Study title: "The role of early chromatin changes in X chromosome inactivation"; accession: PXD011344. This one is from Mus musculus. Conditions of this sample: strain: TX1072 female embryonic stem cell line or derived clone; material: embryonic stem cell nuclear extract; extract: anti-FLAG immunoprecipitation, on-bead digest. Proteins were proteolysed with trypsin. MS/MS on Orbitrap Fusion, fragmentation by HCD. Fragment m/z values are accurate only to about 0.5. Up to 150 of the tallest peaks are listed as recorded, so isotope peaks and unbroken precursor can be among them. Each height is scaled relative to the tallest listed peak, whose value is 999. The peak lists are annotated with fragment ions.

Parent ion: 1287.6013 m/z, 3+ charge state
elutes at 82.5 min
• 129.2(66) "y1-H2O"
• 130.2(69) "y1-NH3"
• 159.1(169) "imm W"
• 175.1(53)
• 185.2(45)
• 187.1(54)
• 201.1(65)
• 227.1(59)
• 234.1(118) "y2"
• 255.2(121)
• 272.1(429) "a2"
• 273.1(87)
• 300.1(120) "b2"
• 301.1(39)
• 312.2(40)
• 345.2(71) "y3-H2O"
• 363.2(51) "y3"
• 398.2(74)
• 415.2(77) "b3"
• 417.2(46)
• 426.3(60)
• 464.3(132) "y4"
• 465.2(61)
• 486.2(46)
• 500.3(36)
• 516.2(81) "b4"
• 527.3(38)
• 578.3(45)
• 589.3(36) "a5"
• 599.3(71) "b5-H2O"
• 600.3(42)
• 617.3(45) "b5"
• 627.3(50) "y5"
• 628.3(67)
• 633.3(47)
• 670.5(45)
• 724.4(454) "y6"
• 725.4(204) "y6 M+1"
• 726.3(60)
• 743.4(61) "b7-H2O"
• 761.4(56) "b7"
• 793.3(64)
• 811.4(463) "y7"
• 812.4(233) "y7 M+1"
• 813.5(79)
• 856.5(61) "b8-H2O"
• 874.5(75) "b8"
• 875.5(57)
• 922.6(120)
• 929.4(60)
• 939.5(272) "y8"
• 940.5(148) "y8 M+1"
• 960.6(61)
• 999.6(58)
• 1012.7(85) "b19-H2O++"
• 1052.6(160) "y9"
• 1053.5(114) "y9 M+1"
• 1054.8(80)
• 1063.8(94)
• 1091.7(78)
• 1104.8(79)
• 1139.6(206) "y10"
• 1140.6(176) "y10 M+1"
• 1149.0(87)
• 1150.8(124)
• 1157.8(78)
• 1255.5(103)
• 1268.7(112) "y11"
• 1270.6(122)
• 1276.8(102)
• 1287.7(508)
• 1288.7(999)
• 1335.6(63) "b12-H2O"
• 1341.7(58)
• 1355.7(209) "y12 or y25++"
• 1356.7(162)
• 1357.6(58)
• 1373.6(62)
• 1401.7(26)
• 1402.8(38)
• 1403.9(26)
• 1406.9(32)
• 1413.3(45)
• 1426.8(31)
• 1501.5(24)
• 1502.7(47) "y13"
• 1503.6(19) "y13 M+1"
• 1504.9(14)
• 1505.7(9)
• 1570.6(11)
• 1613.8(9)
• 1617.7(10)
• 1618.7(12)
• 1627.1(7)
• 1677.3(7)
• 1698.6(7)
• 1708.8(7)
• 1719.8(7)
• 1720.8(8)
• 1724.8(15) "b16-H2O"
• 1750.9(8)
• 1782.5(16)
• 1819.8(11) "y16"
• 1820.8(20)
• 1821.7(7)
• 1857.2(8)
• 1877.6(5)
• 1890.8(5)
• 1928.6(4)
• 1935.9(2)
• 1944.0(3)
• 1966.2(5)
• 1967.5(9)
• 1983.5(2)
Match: WIDTTSGIYNSDKSSSLSVTTDFSESLQSPYTESK [99%]
Modified residues: none
Calculated monoisotopic mass: 3859.7800 Da
Precursor error: +0.5 ppm
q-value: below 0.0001
Protein match: LIM domain only 7 (Lmo7, A0AAQ4VMW3)
Position in protein: 1128-1162
Stretches of unproven order: W1-I2, S6-G7, Y9-V19, T20-D22, F23-S24, S34-K35